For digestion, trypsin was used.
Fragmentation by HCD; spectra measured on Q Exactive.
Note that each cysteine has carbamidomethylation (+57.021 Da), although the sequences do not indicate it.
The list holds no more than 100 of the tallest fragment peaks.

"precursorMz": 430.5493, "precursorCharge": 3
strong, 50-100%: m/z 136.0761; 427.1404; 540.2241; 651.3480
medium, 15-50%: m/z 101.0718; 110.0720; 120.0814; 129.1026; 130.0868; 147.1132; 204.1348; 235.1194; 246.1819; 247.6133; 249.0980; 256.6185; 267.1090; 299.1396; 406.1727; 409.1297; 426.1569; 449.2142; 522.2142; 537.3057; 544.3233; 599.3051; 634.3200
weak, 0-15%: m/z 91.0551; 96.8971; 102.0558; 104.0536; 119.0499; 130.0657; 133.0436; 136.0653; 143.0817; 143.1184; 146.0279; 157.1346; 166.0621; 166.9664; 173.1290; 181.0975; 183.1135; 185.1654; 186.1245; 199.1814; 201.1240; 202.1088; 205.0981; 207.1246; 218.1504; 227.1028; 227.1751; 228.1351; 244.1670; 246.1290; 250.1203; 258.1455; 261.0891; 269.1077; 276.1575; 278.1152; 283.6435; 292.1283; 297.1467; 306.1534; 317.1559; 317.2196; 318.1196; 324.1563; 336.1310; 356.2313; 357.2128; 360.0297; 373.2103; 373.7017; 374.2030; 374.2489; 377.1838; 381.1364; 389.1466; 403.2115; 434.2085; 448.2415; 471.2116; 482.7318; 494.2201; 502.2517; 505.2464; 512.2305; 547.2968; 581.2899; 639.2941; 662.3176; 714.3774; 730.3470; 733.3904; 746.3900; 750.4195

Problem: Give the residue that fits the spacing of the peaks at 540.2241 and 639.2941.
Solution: The peaks are 99.0700 apart, matching valine (V) with residue mass 99.0684.

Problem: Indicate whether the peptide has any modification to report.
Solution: No, none to report.

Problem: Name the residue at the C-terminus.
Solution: K = lysine.

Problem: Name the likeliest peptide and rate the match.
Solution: EHCIVNYQVK
Assignment confidence: almost certain

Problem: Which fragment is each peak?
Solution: y1 (147.1132), y2 (246.1819), y4 (537.3057), y5 (651.3480), y6 (750.4195), b2 (267.1090), b3 (427.1404), b4 (540.2241), b5 (639.2941), y1-18 (129.1026), y1-17 (130.0868), y3-18 (356.2313), y3-17 (357.2128), y5-17 (634.3200), y6-17 (733.3904), b2-18 (249.0980), b3-18 (409.1297), b4-18 (522.2142), a1 (102.0558), a4 (512.2305), internal QV (228.1351), internal NY-28 (250.1203), internal NY (278.1152), internal YQ (292.1283), internal VNY (377.1838), internal NYQ (406.1727), immonium Q (101.0718), immonium H (110.0720), immonium C(cam) (133.0436), immonium Y (136.0761)

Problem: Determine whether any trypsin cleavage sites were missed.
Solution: It has none.

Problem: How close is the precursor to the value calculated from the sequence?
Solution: Taking 430.5484 as the calculated m/z, the error equals +2.1 ppm.

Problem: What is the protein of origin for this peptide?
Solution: Carboxymethylenebutenolidase homolog (Cmbl, Q8R1G2), residues 196 to 205.